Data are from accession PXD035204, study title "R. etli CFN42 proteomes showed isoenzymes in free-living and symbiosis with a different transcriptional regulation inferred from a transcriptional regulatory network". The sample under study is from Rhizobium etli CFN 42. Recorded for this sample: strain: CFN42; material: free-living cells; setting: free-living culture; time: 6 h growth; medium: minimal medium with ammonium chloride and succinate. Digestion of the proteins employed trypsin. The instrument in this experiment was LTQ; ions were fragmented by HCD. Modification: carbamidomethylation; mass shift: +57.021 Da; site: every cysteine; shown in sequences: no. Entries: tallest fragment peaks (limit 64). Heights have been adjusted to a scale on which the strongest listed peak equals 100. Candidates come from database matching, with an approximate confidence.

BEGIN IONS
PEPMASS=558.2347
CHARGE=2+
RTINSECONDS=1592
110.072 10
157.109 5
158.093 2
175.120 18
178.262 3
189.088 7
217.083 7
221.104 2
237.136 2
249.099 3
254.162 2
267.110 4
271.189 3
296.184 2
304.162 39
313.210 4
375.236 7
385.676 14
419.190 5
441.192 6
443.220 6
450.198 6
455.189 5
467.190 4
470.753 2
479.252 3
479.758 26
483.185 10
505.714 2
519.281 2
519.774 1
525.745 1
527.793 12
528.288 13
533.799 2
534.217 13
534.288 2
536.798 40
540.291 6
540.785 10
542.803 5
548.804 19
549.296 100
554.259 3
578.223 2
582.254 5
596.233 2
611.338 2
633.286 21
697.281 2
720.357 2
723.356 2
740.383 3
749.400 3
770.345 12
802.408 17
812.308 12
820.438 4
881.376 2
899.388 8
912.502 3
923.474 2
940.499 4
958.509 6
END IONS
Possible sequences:
1) SEEHVDDER (confidence 99%)
PTMs: none
Bond coverage: 7 of 8
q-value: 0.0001
Source protein: Sensory box/GGDEF family protein (RHE_CH02645, Q2K6X0)
Position in protein: 105-113
Species: Rhizobium etli
Neutral mass: 1114.455 Da
Order not shown by the fragments: S1-E2
Peak annotations: 110.072 (immonium H) | 157.109 (y1-18) | 158.093 (y1-17) | 175.120 (y1) | 189.088 (a2) | 217.083 (b2) | 304.162 (y2) | 385.676 (y6^2) | 419.190 (y3) | 441.192 (y7-18^2) | 450.198 (y7^2) | 455.189 (a4) | 467.190 (internal-HVDD) | 483.185 (b4) | 505.714 (y8-18^2) | 534.217 (y4) | 554.259 (a5) | 582.254 (b5) | 633.286 (y5) | 697.281 (b6) | 770.345 (y6) | 812.308 (b7) | 881.376 (y7-18) | 899.388 (y7)
Likely co-fragmented peptide: RRPSNESIR, charge 2, m/z 557.81; its peaks: 313.210 (b2) | 375.236 (y3) | 611.338 (b5) | 740.383 (b6) | 802.408 (y7) | 940.499 (b8) | 958.509 (y8)